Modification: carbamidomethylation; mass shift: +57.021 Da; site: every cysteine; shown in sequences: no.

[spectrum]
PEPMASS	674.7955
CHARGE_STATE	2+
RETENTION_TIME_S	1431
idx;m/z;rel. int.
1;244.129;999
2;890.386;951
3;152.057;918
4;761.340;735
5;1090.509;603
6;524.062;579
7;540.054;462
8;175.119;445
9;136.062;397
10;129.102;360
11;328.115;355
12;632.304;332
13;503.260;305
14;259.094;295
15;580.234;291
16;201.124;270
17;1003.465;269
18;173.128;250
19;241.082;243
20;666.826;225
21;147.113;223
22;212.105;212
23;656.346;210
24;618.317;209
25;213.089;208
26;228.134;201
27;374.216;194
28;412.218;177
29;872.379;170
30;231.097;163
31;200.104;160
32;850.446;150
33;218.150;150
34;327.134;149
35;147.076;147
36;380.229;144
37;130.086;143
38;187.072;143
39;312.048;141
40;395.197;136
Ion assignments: 890.386 -> y7; 761.340 -> y6; 1090.509 -> y9; 175.119 -> y1; 328.115 -> b3-18; 632.304 -> y5; 503.260 -> y4; 259.094 -> b2; 1003.465 -> y8; 241.082 -> b2-18; 374.216 -> y3; 872.379 -> y7-18; 231.097 -> a2
Hits:
- EESLEEEEAQR [very high, 99%]
PTMs: none
Chemical formula: C53H85N15O26
Calculated mass: 1347.5790 Da
Mass error: -1.9 ppm
Cleavages seen: 8 of 10
Precursor neutral mass: 1347.576 Da
Termini: one end was not made by the enzyme

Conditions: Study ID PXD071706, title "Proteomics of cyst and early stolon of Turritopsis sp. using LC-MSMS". Recorded for this sample: organism: Turritopsis sp; material: cyst; treatment: mechanical injury. The enzyme used for digestion was trypsin. Spectra were acquired by HCD fragmentation; the instrument was LTQ Orbitrap.